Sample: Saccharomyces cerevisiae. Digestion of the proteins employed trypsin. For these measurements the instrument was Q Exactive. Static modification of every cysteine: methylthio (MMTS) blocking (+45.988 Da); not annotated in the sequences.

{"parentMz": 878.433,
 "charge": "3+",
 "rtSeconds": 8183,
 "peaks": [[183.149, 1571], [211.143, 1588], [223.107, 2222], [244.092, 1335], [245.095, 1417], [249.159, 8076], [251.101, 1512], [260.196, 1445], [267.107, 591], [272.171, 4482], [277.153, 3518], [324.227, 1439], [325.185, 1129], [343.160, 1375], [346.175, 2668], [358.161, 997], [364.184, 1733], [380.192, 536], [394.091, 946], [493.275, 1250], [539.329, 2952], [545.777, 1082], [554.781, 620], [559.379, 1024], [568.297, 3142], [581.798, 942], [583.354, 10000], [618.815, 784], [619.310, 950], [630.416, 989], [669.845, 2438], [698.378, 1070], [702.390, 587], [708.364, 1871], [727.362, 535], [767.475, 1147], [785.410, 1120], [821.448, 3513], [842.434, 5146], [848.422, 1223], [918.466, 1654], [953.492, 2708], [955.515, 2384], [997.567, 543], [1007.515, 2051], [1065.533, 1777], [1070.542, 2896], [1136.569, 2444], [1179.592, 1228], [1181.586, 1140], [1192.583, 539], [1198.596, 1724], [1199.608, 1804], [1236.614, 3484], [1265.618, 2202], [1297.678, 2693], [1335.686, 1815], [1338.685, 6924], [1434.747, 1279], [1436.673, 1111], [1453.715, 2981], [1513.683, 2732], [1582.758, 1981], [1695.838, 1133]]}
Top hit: YLSYSNPLLEDPDETEHASVLIK
Estimated probability: 90%
Chemical formula: C118H181N27O41 | Share of listed intensity explained: 37% | Cleavages seen: 12 of 22 | Species: Saccharomyces cerevisiae | Measured neutral mass: 2632.277 Da
Assignments:
ion	m/z
a2	249.159
y2	260.196
b2	277.153
int(PLL)	324.227
int(NPL)	325.185
b3-H2O	346.175
int(LED)	358.161
b3	364.184
y5	559.379
int(PLLED)	568.297
y6	630.416
y12(2+)	669.845
y13(2+)	727.362
y7	767.475
y15(2+)	848.422
y17(2+)	953.492
y9	997.567
y12	1338.685
y13-NH3	1436.673
y13	1453.715
y14	1582.758
y15	1695.838